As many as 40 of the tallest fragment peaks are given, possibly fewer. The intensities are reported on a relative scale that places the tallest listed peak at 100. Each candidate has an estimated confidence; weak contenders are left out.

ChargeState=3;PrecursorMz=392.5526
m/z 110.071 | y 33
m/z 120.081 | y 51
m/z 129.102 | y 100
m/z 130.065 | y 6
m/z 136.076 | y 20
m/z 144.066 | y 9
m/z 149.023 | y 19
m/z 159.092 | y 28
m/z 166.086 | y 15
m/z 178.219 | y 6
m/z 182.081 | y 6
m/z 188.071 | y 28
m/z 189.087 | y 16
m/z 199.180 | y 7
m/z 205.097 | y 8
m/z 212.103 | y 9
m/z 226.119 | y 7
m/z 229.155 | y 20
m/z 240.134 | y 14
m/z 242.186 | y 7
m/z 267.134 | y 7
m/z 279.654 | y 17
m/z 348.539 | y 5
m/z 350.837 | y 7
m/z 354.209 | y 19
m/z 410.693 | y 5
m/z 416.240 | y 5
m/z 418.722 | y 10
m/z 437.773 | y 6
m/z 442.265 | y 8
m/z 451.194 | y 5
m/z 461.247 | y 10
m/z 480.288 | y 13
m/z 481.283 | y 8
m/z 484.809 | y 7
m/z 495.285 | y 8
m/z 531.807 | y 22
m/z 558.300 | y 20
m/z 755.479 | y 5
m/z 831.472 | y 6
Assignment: DTKKLQEKW
Probability: 90%
Elemental formula: C53H86N14O16; Calculated monoisotopic mass: 1174.6346 Da; Mass error: +1.1 ppm; Intensity explained: 16%; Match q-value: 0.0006; Order not fixed by the main ion series: K4-K8
Peak assignments: imm(W) = 159.092 | a(2) = 189.087 | y(1) = 205.097 | y(8)(3+) = 354.209 | y(6)(2+) = 416.240 | y(7)(2+) = 480.288 | y(6) = 831.472

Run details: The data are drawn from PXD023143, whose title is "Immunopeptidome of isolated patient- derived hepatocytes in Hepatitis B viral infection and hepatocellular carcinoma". The sample under study is from Homo sapiens. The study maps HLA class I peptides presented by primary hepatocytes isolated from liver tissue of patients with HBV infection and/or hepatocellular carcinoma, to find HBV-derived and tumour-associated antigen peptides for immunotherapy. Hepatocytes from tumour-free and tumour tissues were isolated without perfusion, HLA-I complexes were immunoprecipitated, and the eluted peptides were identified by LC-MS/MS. The sample: extract: HLA-I bound peptides (immunoprecipitation). Prep note: protease digestion skipped. Instrument: Orbitrap Fusion Lumos; fragmentation: HCD.